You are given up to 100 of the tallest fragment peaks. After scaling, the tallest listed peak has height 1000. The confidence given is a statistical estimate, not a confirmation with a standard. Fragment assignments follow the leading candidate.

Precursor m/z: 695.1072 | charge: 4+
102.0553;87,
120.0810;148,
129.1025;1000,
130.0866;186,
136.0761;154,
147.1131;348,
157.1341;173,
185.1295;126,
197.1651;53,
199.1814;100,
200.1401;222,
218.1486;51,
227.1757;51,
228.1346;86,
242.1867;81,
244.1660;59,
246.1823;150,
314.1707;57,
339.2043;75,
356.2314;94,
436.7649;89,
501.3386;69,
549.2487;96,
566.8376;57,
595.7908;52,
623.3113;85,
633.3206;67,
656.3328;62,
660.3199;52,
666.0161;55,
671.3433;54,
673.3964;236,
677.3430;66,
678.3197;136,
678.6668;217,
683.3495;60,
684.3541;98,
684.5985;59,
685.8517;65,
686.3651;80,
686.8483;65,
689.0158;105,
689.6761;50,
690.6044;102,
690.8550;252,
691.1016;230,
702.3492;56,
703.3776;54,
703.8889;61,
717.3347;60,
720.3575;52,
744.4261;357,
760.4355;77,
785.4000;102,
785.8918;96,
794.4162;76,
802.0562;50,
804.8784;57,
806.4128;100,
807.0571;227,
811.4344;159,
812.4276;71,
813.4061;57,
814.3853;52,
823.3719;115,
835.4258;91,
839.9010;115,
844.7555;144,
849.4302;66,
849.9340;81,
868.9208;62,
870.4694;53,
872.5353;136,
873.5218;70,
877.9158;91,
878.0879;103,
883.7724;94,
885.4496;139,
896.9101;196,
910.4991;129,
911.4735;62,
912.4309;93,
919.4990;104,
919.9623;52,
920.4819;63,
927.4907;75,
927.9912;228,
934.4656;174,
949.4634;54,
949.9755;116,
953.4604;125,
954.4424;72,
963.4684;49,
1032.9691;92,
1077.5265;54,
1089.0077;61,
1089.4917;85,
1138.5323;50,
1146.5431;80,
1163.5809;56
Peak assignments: 147.1131 y1, 246.1823 y2, 501.3386 y5, 673.3964 y7, 744.4261 y8, 872.5353 y9, 436.7649 y9²⁺, 566.8376 y11²⁺, 794.4162 y15²⁺, 877.9158 y16²⁺, 934.4656 y17²⁺, 623.3113 y17³⁺, 656.3328 y18³⁺, 883.7724 y25³⁺, 242.1867 b2, 356.2314 b3, 811.4344 b8, 910.4991 b9, 595.7908 b11²⁺, 660.3199 b12²⁺, 717.3347 b13²⁺, 823.3719 b15²⁺, 896.9101 b16²⁺, 953.4604 b17²⁺, 678.6668 b18³⁺, 702.3492 b19³⁺, 807.0571 b23³⁺, 844.7555 b24³⁺, 129.1025 y1-H2O, 130.0866 y1-NH3, 868.9208 y16-H2O²⁺, 339.2043 b3-NH3, 690.6044 prec-H2O⁴⁺, 690.8550 prec-NH3⁴⁺, 157.1341 internal AI-CO, 185.1295 internal AI, 200.1401 internal KA, 228.1346 internal LN, 102.0553 Imm-E, 120.0810 Imm-F, 691.1016 prec-NH3⁴⁺ iso1
Proposed peptides:
- KLNPATGEVLEENPDFLKAGDAAIVK plus a calcium ion in place of two protons (+37.947 Da), site not determined: very likely, 90%
Observed mass: 2776.400 Da

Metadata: The study covers Nitratidesulfovibrio vulgaris str. Hildenborough and Methanococcus maripaludis S2. The digestion used trypsin. Precursors were fragmented using HCD; instrument: Orbitrap Exploris 480.